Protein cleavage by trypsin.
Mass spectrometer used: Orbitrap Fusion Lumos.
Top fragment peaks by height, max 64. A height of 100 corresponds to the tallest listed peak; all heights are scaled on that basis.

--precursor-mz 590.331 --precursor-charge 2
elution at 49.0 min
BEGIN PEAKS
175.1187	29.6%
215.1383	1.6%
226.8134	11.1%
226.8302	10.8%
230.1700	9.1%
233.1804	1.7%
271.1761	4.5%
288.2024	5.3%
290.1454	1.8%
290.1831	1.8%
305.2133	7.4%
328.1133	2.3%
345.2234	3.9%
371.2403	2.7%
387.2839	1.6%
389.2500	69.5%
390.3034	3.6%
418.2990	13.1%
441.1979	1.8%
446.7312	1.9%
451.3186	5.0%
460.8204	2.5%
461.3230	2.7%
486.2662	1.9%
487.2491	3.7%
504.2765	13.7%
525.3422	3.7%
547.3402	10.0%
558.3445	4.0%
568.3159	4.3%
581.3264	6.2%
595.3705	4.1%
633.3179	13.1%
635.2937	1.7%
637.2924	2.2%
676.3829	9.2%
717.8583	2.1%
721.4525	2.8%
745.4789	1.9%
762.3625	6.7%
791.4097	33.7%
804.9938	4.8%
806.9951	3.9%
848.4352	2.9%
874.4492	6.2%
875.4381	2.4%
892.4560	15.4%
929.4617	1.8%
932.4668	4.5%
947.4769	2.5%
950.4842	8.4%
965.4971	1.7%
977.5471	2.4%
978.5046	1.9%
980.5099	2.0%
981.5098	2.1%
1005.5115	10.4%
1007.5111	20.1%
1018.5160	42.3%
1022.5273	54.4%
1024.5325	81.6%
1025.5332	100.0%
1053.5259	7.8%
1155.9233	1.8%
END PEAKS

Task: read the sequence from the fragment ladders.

Precursor neutral mass is 1178.647 Da (m/z 590.331, charge state 2+).

The y ions, taken from the C-terminus, build up from water plus a proton (19.018):
y1 175.1187: +156.1009 = R
y2 288.2024: +113.0837 = L/I
y3 389.2500: +101.0476 = T
y4 504.2765: +115.0265 = D
y5 633.3179: +129.0414 = E
y6 762.3625: +129.0446 = E
Subtract the last y ion from the whole peptide (MH+): 417.29 = L/I with the terminal +304.21

b series read N-terminus first; origin at a proton (1.007):
b1 418.2990: +417.2917 = L/I with the terminal +304.21
b2 547.3402: +129.0412 = E
b3 676.3829: +129.0427 = E
b4 791.4097: +115.0268 = D
b5 892.4560: +101.0463 = T
Interval from the last b ion to the full peptide (MH+ less H2O): 269.19 = maybe L/I + R; order not shown

Peptide: (+304.21)-LEEDTLR | calculated mass: 1178.647 Da. The ladders do not distinguish L from I.

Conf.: almost certain, 99%
Peak identities: 175.1187 y1; 271.1761 y2-NH3; 288.2024 y2; 305.2133 tag ion; 371.2403 y3-H2O; 389.2500 y3; 390.3034 a1; 418.2990 b1; 486.2662 y4-H2O; 487.2491 y4-NH3; 504.2765 y4; 547.3402 b2; 581.3264 precursor-H2O(2+); 633.3179 y5; 676.3829 b3; 762.3625 y6; 791.4097 b4; 874.4492 b5-H2O; 892.4560 b5